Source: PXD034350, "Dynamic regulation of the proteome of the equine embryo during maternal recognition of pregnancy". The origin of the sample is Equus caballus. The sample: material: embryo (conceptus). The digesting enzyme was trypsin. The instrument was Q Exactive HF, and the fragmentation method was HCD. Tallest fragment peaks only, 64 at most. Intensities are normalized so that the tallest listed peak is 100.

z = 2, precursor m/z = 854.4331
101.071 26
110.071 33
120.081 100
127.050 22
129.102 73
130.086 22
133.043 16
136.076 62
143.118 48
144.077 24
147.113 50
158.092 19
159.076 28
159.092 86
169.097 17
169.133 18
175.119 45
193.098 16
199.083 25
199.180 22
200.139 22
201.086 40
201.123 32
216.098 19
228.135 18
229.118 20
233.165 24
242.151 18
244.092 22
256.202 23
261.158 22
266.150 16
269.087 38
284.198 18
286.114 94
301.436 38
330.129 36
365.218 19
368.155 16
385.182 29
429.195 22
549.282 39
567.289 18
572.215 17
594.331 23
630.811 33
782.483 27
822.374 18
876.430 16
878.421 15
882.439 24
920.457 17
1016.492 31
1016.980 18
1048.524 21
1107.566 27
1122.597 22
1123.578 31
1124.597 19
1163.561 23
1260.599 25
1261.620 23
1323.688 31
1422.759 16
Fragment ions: 147.11 = y1, 882.44 = y7, 1123.58 = y9, 1323.69 = y11, 1422.76 = y12, 286.11 = b2, 385.18 = b3, 129.10 = y1-H2O, 130.09 = y1-NH3, 269.09 = b2-NH3, 368.16 = b3-NH3, 567.29 = b5-H2O, 144.08 = a1, 101.07 = Q immonium, 120.08 = F immonium, 133.04 = C(cam) immonium
Best match: [Carbamidomethyl]-NNVSLLQSC[Carbamidomethyl]IDLFK
Probability: 0.35
Other candidates: -
Precursor neutral mass: 1706.852 Da